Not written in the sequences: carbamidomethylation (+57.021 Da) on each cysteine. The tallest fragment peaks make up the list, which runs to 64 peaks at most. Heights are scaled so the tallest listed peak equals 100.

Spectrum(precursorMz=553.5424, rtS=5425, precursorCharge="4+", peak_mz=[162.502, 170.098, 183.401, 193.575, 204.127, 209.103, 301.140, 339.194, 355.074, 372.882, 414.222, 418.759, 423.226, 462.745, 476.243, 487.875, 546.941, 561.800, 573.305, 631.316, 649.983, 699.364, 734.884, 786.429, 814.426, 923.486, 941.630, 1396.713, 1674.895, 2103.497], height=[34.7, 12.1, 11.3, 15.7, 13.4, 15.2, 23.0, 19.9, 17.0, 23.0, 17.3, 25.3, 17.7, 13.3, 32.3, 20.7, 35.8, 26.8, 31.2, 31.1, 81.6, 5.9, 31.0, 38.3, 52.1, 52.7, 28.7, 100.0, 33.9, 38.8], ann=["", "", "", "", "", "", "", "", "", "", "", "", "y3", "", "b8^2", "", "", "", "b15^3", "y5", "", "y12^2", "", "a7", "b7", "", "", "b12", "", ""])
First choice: FDRPGQLHIGFQALHAFEK [0.90]
Modified residues: none; Calculated monoisotopic mass: 2210.1385 Da; Mass error: +0.9 ppm; Bonds covered: 6 of 18; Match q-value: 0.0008; Source protein: E1 ubiquitin-activating enzyme (E1, Q9I943); Position in protein: 323-341; Measured neutral mass: 2210.140 Da; Residues whose order the peaks leave open: F1-L7, I9-Q12, A13-L14, F17-K19

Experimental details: Sampled organism(s): Carassius carassius. Sample conditions: material: brain; extract: phosphopeptides (TiO2 enrichment). The protein sample was treated with trypsin for digestion. These spectra were measured on Q Exactive.